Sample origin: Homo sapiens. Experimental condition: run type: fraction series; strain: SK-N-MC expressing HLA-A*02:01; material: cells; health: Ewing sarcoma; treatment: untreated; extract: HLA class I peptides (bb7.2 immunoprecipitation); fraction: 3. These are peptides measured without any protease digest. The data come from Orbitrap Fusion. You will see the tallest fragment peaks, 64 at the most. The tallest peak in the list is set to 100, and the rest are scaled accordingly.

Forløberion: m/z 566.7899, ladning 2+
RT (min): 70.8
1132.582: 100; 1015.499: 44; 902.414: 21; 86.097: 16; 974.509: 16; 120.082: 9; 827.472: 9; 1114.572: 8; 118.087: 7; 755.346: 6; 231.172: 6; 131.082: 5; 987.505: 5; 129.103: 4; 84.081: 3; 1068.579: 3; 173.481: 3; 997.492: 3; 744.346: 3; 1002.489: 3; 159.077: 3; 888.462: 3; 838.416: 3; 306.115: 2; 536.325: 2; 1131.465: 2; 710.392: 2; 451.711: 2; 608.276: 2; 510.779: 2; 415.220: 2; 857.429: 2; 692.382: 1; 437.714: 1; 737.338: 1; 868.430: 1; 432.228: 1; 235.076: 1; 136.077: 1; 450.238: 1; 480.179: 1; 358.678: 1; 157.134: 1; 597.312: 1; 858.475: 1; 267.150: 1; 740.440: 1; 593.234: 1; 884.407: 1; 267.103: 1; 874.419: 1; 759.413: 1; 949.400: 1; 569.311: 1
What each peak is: 118.087 = y1 +V, 231.172 = y2 +L, 740.440 = y6, 827.472 = y7 +S, 974.509 = y8 +M[+15.9949], 159.077 = b2 +SA, 306.115 = b3 +M[+15.9949], 480.179 = b5 +SS, 608.276 = b6 +K, 755.346 = b7 +F, 902.414 = b8 +F, 451.711 = b8^2+, 1015.499 = b9 +L, 737.338 = b7-18, 838.416 = b8-64, 884.407 = b8-18, 997.492 = b9-18, 131.082 = a2, 874.419 = a8, 987.505 = a9, 1132.582 = p, 235.076 = int M[+15.9949]S, 450.238 = int SSKF, 536.325 = int KFFL, 84.081 = imm K-17, 86.097 = imm L/I, 120.082 = imm F
Candidate: SAM[+15.9949]SSKFFLV
Conf.: confident
Chemical formula: C52H81N11O15S
Monoisotopic mass: 1131.5634 Da
Error: +1.6 ppm
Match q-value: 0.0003
Protein match: Protein Wnt-5a (WNT5A, P41221)
Location: 19-28
Observed mass: 1131.565 Da
Residues the ladder does not order: S1-A2